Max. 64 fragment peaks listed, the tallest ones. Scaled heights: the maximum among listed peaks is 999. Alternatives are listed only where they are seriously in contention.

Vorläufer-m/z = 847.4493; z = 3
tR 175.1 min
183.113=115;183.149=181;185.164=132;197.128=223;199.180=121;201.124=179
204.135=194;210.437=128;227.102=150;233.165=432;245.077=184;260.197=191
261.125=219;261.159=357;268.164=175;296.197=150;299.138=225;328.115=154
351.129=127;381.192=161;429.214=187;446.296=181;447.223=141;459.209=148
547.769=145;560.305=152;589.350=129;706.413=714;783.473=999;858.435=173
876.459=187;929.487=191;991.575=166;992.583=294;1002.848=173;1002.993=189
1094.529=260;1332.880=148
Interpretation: NPLHVVESAM[Oxidation]VGADIATIPYSVIK, probability 0.90
Calculated mass: 2539.3356 Da; Mass error: -3.8 ppm; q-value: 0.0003; Source protein: Probable transaldolase (tal, Q8KGF8); Organism: Chlorobaculum tepidum; Observed mass: 2539.326 Da
Explained peaks:
706.413 → y(6)+
1094.529 → b(10)+
260.197 → y(2)+
929.487 → b(9)-H2O+
876.459 → b(8)+
446.296 → y(4)+
991.575 → y(9)+
560.305 → PYSVI internal
547.769 → b(10)++
447.223 → PYSV internal

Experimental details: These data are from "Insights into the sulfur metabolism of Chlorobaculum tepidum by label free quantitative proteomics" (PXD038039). Species: Chlorobaculum tepidum TLS. The sample: material: whole cell lysate; time: 40 hours post incubation. Enzyme used for proteolysis: trypsin. Fragmented by HCD.